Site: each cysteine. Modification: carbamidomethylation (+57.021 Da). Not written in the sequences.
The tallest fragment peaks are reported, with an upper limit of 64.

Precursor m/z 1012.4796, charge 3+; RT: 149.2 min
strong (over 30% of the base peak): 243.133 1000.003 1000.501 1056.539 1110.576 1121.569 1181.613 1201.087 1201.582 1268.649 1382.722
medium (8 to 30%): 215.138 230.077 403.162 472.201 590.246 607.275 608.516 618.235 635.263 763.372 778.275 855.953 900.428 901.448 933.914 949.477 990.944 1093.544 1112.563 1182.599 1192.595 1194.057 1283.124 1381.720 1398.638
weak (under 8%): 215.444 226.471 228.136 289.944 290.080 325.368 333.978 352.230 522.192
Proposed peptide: LEDNYCEITGMNTLLSAPIHTQMQQK - 0.90
PTMs: only the fixed ones
Molecular formula: C128H207N35O44S3
Error: -0.9 ppm
Measured neutral mass: 3034.417 Da
Order taken from the database: L1-E2, D3-N4, C6-E7, G10-L14, P18-I19, T21-K26
Peaks accounted for: 1110.576 (y9) | 1000.501 (y18^2+ iso1) | 1268.649 (y11) | 1201.582 (y21^2+ iso1) | 1000.003 (y18^2+) | 1181.613 (y10) | 1056.539 (y19^2+) | 1201.087 (y21^2+) | 243.133 (b2) | 1112.563 (y20-NH3^2+) | 472.201 (b4) | 1381.720 (y12) | 215.138 (a2) | 949.477 (y17^2+) | 900.428 (y7) | 1093.544 (y9-NH3) | 635.263 (b5) | 778.275 (b6-NH3) | 230.077 (internal DN) | 763.372 (y6) | 618.235 (b5-NH3) | 403.162 (internal CEI) | 290.080 (internal CE)

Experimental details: The sample was sourced from Homo sapiens. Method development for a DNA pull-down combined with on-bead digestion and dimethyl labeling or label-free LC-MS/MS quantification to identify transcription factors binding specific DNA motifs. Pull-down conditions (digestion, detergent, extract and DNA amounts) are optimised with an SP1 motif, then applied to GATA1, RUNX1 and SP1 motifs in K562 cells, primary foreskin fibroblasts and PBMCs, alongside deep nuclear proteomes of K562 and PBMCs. Sample details: strain: K562; treatment: none (nuclear proteome); extract: nuclear extract, FASP digest; method: label-free, SAX fractionation; fraction: SAX pH 4. For digestion, trypsin was used. Ions fragmented via HCD.